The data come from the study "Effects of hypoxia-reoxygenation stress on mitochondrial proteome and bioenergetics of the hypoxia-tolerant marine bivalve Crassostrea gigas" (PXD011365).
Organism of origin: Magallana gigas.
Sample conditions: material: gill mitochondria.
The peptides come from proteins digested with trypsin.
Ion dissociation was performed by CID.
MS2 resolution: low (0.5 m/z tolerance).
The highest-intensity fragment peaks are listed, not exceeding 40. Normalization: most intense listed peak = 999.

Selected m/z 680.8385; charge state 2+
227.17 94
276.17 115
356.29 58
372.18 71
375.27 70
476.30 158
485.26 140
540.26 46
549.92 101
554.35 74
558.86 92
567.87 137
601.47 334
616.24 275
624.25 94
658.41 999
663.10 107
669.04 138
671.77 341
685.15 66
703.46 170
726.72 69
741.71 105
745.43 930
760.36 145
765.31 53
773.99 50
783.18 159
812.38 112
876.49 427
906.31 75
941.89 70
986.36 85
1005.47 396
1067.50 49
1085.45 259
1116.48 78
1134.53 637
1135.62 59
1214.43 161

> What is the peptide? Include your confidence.
ILEEMSGPEVEK - 99%

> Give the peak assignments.
b2: 227.17
y2: 276.17
b3: 356.29
y3: 375.27
b4: 485.26
y10-H2O^2: 558.86
y10^2: 567.87
y5: 601.47
b5: 616.24
y11^2: 624.25
y6: 658.41
prec-H2O^2: 671.77
b6-H2O: 685.15
b6: 703.46
y7: 745.43
b7: 760.36
y8: 876.49
b9: 986.36
y9: 1005.47
b10-H2O: 1067.50
b10: 1085.45
y10-H2O: 1116.48
y10: 1134.53
y10 iso1: 1135.62
b11: 1214.43

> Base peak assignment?
m/z 658.41 = y6; the last 6 residues (GPEVEK), charge 1+.